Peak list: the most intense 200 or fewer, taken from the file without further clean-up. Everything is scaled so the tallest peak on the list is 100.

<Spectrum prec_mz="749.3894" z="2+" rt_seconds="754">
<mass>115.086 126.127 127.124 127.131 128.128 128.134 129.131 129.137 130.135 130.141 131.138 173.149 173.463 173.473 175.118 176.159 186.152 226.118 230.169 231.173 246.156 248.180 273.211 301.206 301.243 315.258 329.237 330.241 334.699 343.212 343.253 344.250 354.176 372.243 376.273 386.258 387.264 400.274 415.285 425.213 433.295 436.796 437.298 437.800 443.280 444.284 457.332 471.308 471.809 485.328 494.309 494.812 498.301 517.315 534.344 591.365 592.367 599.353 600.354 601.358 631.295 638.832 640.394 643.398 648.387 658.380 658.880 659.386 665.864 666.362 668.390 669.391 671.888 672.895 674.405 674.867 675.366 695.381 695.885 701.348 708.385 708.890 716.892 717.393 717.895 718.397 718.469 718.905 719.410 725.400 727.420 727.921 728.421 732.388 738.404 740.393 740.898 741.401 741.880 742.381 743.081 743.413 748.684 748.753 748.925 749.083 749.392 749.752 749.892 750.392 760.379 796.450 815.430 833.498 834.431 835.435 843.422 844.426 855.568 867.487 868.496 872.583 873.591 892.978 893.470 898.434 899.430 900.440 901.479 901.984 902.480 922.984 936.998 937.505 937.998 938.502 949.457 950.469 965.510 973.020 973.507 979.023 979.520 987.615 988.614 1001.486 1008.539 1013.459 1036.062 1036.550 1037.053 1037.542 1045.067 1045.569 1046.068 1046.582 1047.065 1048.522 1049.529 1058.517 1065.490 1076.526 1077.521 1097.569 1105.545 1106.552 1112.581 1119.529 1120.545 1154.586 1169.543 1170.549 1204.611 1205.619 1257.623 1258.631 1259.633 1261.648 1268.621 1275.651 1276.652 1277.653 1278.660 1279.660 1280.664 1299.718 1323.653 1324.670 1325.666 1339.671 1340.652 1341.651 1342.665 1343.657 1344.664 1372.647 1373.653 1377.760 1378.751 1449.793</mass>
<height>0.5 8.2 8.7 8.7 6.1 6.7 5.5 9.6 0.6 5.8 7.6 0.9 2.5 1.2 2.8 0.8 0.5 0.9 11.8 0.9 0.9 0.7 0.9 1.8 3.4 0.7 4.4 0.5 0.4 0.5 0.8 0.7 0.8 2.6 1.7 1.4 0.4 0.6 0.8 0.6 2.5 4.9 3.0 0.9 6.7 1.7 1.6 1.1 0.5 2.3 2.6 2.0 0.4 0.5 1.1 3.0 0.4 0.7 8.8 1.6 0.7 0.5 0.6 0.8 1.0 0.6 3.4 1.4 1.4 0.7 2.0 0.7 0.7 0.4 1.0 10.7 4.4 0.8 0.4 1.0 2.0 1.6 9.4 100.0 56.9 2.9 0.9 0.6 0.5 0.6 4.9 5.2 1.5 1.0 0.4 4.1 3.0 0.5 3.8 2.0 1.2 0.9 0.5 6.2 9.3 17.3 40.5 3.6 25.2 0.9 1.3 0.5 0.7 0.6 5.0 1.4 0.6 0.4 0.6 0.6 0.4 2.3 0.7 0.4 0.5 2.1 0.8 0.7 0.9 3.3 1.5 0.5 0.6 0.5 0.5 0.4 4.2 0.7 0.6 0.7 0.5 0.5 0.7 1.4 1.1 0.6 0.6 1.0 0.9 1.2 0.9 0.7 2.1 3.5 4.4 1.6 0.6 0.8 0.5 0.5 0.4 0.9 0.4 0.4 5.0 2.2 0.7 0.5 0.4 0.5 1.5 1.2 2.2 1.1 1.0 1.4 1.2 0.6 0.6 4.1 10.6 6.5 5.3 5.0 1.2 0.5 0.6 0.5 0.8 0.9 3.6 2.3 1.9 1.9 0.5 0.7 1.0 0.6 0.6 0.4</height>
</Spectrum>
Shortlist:
#1 (tmt)-VGVDC(cam)M(ox)GTGK(tmt) (90%)
Chemical formula: C56[13C]8H110N14[15N]2O20S2 | Error: -6.0 ppm | Share of listed intensity explained: 60% | Cleavages seen: 9 of 9 | Protein: T-complex protein 1 subunit epsilon (CTHT_0044220, G0S918) | Location: 497-506 | Observed mass: 1496.764 Da
Annotation: 126.127 is tag reporter, 127.124 is tag reporter, 127.131 is tag reporter, 128.128 is tag reporter, 128.134 is tag reporter, 129.131 is tag reporter, 129.137 is tag reporter, 130.135 is tag reporter, 130.141 is tag reporter, 131.138 is tag reporter, 230.169 is cleaved tag, 231.173 is cleaved tag M+1, 301.243 is a1, 329.237 is b1, 330.241 is b1 M+1, 376.273 is y1, 386.258 is b2, 387.264 is b2 M+1, 415.285 is y2-H2O, 433.295 is y2, 457.332 is a3, 485.328 is b3, 517.315 is y3-NH3, 534.344 is y3, 591.365 is y4, 592.367 is y4 M+1, 600.354 is b4, 601.358 is b4 M+1, 674.405 is y5-CH4SO, 717.393 is p-CH4SO++, 717.895 is p-CH4SO++ M+1, 718.397 is p-CH4SO++ M+2, 732.388 is a5, 738.404 is y5, 740.393 is p-H2O++, 740.898 is p-H2O++ M+1, 741.401 is p-H2O++ M+2, 749.392 is p++, 749.892 is p++ M+1, 750.392 is p++ M+2, 760.379 is b5, 834.431 is y6-CH4SO, 835.435 is y6-CH4SO M+1, 843.422 is b6-CH4SO, 844.426 is b6-CH4SO M+1, 898.434 is y6, 899.430 is y6 M+1, 900.440 is b7-CH4SO, 949.457 is y7-CH4SO, 950.469 is y7-CH4SO M+1, 1001.486 is b8-CH4SO, 1013.459 is y7, 1048.522 is y8-CH4SO, 1049.529 is y8-CH4SO M+1, 1058.517 is b9-CH4SO, 1065.490 is b8, 1105.545 is y9-CH4SO, 1106.552 is y9-CH4SO M+1, 1169.543 is y9, 1170.549 is y9 M+1

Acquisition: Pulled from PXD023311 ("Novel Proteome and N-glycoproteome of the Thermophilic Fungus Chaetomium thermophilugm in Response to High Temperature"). The sample derives from Thermochaetoides thermophila. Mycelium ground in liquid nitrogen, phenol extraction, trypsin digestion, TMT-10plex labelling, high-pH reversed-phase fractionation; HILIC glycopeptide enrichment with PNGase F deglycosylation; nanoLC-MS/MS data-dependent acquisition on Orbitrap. The sample: strain: CGMCC 3.17990; material: mycelium; medium: CCM medium; time: 3 days growth; temperature: 30, 50 and 55 °C mixed in one TMT set; fraction: 1. Proteins were proteolysed with trypsin. Instrument and fragmentation method: Q Exactive Plus, HCD.